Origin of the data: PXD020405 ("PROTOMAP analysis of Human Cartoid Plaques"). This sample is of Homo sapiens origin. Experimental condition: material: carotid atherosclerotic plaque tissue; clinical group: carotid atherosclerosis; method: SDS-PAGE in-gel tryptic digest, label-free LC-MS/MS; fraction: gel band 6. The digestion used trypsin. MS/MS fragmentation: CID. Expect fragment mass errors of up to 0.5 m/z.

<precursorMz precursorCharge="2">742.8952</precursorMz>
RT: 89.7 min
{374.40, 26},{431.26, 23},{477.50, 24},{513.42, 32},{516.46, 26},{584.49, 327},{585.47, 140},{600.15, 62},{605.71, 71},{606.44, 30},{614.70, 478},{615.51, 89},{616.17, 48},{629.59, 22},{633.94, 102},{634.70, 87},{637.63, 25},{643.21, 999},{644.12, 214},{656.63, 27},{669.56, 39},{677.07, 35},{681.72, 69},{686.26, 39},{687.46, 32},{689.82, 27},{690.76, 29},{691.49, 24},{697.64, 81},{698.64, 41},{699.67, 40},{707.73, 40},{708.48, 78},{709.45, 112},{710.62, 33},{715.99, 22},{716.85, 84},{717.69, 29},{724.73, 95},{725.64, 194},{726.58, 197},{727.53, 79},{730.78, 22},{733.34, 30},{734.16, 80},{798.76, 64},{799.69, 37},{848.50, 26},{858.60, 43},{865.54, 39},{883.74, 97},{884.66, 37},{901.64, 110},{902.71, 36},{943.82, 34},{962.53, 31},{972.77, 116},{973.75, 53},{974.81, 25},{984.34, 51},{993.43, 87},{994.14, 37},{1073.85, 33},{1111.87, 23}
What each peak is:
374.40  y3
584.49  y5
697.64  y6
972.77  y8
1073.85  y9
614.70  y11++
643.21  y12++
513.42  b6
901.64  b9
1111.87  b11
669.56  b7-H2O
883.74  b9-H2O
734.16  prec-H2O++
585.47  y5 isotope
698.64  y6 isotope
884.66  b9-H2O isotope
902.71  b9 isotope
973.75  y8 isotope
Possible sequences:
1) SLGPGTC(pam)TLPLAQR	90%
Modifications: propionamide on C7 | Precursor error: -3.9 ppm | Share of listed intensity explained: 51% | Cleavages seen: 7 of 13 | From protein: Latent-transforming growth factor beta-binding protein 2 (LTBP2, Q14767) | Species: Homo sapiens | Neutral mass: 1483.776 Da | Residues the ladder does not order: S1-L2, P4-G5, C7-T8, P10-L11, A12-R14